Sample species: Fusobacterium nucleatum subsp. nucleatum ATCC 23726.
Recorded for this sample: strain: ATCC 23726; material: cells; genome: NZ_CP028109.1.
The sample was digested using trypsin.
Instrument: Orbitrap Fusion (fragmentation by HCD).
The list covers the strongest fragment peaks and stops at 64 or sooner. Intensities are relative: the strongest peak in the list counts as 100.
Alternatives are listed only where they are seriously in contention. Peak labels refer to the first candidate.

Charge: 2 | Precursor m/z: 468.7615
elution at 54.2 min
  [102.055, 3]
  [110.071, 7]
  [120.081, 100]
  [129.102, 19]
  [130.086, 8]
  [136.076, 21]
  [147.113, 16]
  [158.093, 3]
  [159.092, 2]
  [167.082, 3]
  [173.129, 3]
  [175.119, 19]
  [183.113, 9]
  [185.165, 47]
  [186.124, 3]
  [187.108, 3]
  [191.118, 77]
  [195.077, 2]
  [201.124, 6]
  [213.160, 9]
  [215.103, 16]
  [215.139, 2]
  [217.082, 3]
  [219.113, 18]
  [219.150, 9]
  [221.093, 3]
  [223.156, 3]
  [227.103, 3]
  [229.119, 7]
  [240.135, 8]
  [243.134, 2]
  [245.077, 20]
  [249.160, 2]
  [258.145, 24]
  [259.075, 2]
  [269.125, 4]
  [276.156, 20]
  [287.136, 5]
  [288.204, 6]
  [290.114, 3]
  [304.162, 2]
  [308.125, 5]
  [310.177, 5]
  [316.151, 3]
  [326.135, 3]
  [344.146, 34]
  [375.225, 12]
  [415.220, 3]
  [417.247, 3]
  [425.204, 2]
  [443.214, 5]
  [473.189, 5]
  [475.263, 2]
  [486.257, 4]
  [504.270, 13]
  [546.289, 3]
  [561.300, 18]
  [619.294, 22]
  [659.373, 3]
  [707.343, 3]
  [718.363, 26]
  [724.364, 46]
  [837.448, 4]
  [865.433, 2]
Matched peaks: 175.119 y1 +R, 304.162 y2 +E, 417.247 y3 +I, 561.300 y5 +GS, 724.364 y6 +Y, 837.448 y7 +I, 213.160 b2 +VI, 158.093 y1-NH3, 287.136 y2-NH3, 707.343 y6-NH3, 185.165 a2, 240.135 internal GSI-H2O, 258.145 internal GSI, 290.114 internal YGS-H2O, 308.125 internal YGS, 102.055 E immonium, 136.076 Y immonium
Call: VIYGSIER
Confidence in the match: almost certain
Modified residues: none; Formula: C42H69N11O13; Calculated mass: 935.5076 Da; Precursor error: +0.9 ppm; Explained intensity: 30%; From protein: Threonine--tRNA ligase (thrS, Q8RFS6); Protein's organism: Fusobacterium nucleatum; Observed mass: 935.508 Da; Residues whose order the peaks leave open: G4-S5